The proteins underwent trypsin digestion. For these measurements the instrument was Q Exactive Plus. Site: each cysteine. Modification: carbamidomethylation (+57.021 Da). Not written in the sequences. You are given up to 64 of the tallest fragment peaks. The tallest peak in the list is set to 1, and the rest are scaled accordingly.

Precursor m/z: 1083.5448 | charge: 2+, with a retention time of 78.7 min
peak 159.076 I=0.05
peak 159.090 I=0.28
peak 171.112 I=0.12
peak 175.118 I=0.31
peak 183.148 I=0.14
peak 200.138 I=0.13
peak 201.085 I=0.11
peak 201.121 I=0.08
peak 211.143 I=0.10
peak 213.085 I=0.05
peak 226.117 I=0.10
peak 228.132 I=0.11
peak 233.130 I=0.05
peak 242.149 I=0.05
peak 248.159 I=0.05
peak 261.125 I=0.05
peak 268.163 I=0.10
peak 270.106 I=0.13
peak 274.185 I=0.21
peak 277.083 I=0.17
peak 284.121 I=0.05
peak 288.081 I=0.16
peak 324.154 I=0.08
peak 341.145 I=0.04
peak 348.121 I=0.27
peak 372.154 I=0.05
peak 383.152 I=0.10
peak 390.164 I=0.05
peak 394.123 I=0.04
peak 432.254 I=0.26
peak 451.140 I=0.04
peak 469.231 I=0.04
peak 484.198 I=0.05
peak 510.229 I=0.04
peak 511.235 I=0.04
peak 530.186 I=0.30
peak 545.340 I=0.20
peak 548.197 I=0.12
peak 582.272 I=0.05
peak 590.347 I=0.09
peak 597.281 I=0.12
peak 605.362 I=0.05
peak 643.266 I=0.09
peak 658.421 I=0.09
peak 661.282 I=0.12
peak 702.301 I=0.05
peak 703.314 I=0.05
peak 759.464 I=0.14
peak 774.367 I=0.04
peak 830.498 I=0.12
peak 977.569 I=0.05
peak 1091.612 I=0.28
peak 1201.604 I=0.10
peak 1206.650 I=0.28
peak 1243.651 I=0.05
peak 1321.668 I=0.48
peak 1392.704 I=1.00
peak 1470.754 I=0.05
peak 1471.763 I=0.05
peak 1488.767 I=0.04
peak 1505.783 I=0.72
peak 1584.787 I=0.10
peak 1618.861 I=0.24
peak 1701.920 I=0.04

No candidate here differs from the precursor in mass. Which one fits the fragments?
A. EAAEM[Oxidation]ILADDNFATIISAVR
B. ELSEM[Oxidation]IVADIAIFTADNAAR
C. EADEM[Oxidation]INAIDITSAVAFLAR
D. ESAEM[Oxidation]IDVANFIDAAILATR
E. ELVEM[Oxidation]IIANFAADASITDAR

Candidate A.

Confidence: confident, 99%
Fragment ions:
- 175.118: y1+
- 274.185: y2+
- 432.254: y4+
- 545.340: y5+
- 658.421: y6+
- 759.464: y7+
- 830.498: y8+
- 977.569: y9+
- 1091.612: y10+
- 1206.650: y11+
- 1321.668: y12+
- 1392.704: y13+
- 1505.783: y14+
- 1618.861: y15+
- 201.085: b2+
- 548.197: b5+
- 661.282: b6+
- 774.367: b7+
- 1488.767: y14-NH3+
- 383.152: b4-H2O+
- 484.198: b5-CH4SO+
- 530.186: b5-H2O+
- 597.281: b6-CH4SO+
- 643.266: b6-H2O+
- 159.076: int SA
- 171.112: int AV
- 201.121: int IS
- 233.130: int M[Oxidation]I-CO
- 261.125: int M[Oxidation]I
- 277.083: int EM[Oxidation]
- 348.121: int AEM[Oxidation]
- 372.154: int EM[Oxidation]I-H2O
- 390.164: int EM[Oxidation]I